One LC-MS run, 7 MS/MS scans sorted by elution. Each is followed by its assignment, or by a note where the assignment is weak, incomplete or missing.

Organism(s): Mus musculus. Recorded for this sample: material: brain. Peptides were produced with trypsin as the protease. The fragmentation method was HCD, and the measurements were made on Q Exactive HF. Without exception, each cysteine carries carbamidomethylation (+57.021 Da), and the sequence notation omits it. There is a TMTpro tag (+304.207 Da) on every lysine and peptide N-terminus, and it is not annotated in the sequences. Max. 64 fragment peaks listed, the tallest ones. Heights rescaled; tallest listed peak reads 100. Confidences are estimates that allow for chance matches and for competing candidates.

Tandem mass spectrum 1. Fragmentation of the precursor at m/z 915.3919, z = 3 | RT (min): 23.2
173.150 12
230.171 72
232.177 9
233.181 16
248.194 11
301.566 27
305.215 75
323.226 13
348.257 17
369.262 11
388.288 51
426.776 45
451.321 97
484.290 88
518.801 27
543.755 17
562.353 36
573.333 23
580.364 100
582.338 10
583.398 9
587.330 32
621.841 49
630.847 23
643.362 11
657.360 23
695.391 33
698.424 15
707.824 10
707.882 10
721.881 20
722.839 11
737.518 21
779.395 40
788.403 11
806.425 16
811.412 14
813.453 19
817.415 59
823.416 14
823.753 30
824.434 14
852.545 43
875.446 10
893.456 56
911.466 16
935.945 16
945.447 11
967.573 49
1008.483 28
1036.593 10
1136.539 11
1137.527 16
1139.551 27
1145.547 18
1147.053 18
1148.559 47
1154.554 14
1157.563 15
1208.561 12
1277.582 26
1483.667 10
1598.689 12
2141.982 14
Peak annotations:
305.215 → cleaved tag
369.262 → b1++
426.776 → b2++
451.321 → y1+
484.290 → b3++
518.801 → b4-H3PO4++
562.353 → y2-H2O+
580.364 → y2+
587.330 → b5-H3PO4++
695.391 → y3+
737.518 → b1+
806.425 → y4-H2O+
824.434 → y4+
852.545 → b2+
893.456 → y5-H3PO4+
967.573 → b3+
1008.483 → y6-H3PO4+
1036.593 → b4-H3PO4+
1137.527 → y7-H3PO4+
1208.561 → y8-H3PO4+
Suggested sequence: KDDS(ph)HS(ph)AEDS(ph)EDEK
Reliability: confident, 99%
Mass error: +1.9 ppm | Explained intensity: 47% | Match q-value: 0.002 | Species: Mus musculus | Measured neutral mass: 2743.154 Da | Order not shown by the fragments: S4-S10

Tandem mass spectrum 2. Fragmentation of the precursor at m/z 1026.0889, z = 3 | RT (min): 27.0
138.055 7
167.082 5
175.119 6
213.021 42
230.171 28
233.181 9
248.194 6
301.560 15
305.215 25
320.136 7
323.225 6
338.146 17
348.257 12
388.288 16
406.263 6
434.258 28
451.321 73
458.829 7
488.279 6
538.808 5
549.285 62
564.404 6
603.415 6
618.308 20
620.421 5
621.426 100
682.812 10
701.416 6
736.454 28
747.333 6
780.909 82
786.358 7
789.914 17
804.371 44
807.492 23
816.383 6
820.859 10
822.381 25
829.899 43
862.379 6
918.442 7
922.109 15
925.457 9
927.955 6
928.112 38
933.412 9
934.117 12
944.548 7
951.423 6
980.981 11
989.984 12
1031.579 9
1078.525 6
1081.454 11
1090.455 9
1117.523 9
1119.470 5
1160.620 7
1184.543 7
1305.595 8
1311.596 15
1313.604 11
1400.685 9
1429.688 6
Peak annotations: none made
Suggested sequence: none found
Measured neutral mass: 3075.245 Da

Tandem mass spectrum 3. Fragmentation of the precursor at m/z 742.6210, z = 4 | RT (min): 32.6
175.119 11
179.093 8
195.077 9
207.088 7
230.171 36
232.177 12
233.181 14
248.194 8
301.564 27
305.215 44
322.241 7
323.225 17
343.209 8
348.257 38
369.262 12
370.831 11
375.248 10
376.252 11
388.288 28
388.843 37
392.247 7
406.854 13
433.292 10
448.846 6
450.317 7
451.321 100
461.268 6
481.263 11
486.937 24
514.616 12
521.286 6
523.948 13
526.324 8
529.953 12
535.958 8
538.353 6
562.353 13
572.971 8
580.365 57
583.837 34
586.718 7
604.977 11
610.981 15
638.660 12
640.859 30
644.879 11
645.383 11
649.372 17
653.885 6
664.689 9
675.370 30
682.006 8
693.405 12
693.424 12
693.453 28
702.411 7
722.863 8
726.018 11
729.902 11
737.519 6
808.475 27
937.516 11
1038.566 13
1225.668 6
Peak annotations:
305.215 → cleaved tag
369.262 → b1++
433.292 → b2++
451.321 → y1+
526.324 → b4++
562.353 → y2-H2O+
580.365 → y2+
583.837 → b5++
640.859 → b6++
675.370 → b7-H3PO4++
693.453 → y3+
737.519 → b1+
808.475 → y4+
937.516 → y5+
1038.566 → y6+
Suggested sequence: KQGEDNS(ph)HTQDTEDLEK via the M+1 peak
Reliability: fairly confident, 95%
Lower-ranked matches: KQGEDNSHT(ph)QDTEDLEK via the M+1 peak (doubtful, 5%)
Same sequence; the site is what is uncertain.
Explained intensity: 41% | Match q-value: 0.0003 | Species: Mus musculus | Measured neutral mass: 2966.455 Da (M+1 peak) | Order not shown by the fragments: G3-E4, S7-D11

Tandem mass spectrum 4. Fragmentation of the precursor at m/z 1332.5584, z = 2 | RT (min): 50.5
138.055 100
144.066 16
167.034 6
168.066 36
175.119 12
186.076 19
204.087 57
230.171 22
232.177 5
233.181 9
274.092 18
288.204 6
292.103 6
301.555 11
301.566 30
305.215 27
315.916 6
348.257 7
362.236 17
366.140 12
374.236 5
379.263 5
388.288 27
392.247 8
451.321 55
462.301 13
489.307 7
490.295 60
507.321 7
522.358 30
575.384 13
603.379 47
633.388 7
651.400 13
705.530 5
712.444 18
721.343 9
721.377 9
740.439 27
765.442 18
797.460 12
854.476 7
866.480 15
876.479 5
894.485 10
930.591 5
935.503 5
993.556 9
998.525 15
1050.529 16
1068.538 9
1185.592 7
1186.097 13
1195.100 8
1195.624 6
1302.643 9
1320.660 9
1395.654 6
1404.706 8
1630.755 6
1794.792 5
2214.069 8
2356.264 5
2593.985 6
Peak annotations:
305.215 → cleaved tag
362.236 → b1+
451.321 → y1+
462.301 → a2+
490.295 → b2+
522.358 → y2+
575.384 → a3+
603.379 → b3+
633.388 → y3-H2O+
651.400 → y3+
712.444 → a4+
740.439 → b4+
765.442 → y4+
797.460 → b5+
866.480 → b6-H3PO4+
876.479 → y5-H2O+
894.485 → y5+
993.556 → y6+
1320.660 → y9-H3PO4+
Suggested sequence: GQLHGS(ph)S(ph)DES(ph)EVENEAK
Reliability: fairly confident, 95%
Mass error: -1.1 ppm | Explained intensity: 40% | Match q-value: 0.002 | Species: Mus musculus | Measured neutral mass: 2663.102 Da | Order not shown by the fragments: S6-E11

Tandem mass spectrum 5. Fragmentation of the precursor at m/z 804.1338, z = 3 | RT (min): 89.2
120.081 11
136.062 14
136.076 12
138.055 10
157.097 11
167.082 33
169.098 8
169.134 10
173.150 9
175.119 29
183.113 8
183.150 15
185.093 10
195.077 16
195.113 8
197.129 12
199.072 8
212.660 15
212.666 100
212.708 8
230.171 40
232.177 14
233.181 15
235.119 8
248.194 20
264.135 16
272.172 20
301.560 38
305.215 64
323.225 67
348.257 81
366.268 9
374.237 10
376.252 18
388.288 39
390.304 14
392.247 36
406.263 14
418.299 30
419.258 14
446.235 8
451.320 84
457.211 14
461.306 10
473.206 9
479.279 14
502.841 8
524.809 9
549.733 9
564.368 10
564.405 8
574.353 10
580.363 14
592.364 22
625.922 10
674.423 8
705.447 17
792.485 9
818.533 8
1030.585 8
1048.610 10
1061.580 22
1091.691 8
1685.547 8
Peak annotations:
305.215 → cleaved tag
392.247 → b1+
451.320 → y1+
479.279 → b2+
564.368 → a3+
574.353 → b3-H2O+
580.363 → y2+
592.364 → b3+
625.922 → b6++
705.447 → b4+
818.533 → b5+
1061.580 → y7-H3PO4+
Suggested sequence: SSILIKPSES(ph)VEK via the M+1 peak
Reliability: leaning, 65%
Lower-ranked matches: SSILIKPS(ph)ESVEK via the M+1 peak (doubtful, 30%)
Same sequence; the site is what is uncertain.
Measured neutral mass: 2409.380 Da (M+1 peak)

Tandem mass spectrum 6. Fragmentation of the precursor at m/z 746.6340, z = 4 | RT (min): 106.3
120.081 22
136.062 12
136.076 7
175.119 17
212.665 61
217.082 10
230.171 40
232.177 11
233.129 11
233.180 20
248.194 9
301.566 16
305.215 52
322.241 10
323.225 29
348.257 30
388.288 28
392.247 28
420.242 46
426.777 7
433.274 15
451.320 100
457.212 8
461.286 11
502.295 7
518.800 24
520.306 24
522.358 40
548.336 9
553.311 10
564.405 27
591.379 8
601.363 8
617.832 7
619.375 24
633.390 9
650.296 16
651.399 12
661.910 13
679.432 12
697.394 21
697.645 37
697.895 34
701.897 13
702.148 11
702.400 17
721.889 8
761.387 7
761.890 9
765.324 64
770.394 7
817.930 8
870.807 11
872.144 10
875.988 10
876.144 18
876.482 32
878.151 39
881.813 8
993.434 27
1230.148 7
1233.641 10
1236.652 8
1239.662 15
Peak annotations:
120.081 → imm F
305.215 → cleaved tag
392.247 → a1+
420.242 → b1+
426.777 → b2++
451.320 → y1+
461.286 → b3-H3PO4++
518.800 → b4-H3PO4++
564.405 → y2+
661.910 → y9++
679.432 → y3+
721.889 → prec-H3PO4++++
875.988 → y13-H3PO4++
876.482 → y13-H3PO4++ isotope
Suggested sequence: DKS(ph)DS(ph)ETEGLVFARDLK via the M+1 peak
Reliability: tentative, 45%
Lower-ranked matches: DKS(ph)DSET(ph)EGLVFARDLK via the M+1 peak (doubtful, 35%); something unlisted (doubtful, 20%)
Same sequence; the site is what is uncertain.
Species: Mus musculus | Measured neutral mass: 2982.507 Da (M+1 peak)

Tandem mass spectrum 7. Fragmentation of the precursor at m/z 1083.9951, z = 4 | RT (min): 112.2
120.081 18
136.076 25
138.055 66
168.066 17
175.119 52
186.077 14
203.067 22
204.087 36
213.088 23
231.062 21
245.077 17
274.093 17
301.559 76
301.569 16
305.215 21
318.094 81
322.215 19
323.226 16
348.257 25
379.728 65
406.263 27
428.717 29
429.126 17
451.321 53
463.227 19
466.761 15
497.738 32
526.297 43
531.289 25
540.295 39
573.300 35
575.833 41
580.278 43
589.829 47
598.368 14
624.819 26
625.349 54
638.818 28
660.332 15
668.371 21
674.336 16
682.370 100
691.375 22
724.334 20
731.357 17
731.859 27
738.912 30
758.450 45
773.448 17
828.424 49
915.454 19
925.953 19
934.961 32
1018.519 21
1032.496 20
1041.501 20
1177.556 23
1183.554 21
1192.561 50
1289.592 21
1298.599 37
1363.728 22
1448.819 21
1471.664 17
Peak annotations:
120.081 → imm F
136.076 → imm Y
175.119 → y1+
203.067 → int. DS
213.088 → int. PD
305.215 → cleaved tag
322.215 → b3-H3PO4++
379.728 → b4-H3PO4++
428.717 → b4++
463.227 → b5-H2O++
466.761 → b6-H3PO4++
540.295 → b7-H3PO4++
573.300 → y5+
580.278 → b7-H2O++
589.829 → b8-H3PO4++
625.349 → b9-H3PO4++
638.818 → b8++
660.332 → y6+
674.336 → b9++
682.370 → b10-H3PO4++
738.912 → b11-H3PO4++
758.450 → b4-H3PO4+
828.424 → y8+
915.454 → y9+
934.961 → y18-H3PO4++
1177.556 → b7+
1363.728 → b10-H3PO4+
1471.664 → y15-H3PO4+
Suggested sequence: RLS(ph)DSSFVANLPNGYM(ox)PDLQRPESSSS(ph)SPASPATER via the M+2 peak
Reliability: doubtful, 25%
Lower-ranked matches: RLS(ph)DSSFVANLPNGYM(ox)PDLQRPESSS(ph)SSPASPATER via the M+2 peak (doubtful, 15%); RLS(ph)DSSFVANLPNGYM(ox)PDLQRPESS(ph)SSSPASPATER via the M+2 peak (doubtful, 15%); RLS(ph)DSSFVANLPNGYM(ox)PDLQRPES(ph)SSSSPASPATER via the M+2 peak (doubtful, 15%); something unlisted (doubtful, 30%)
Same sequence; the site is what is uncertain.
Measured neutral mass: 4331.951 Da (M+2 peak)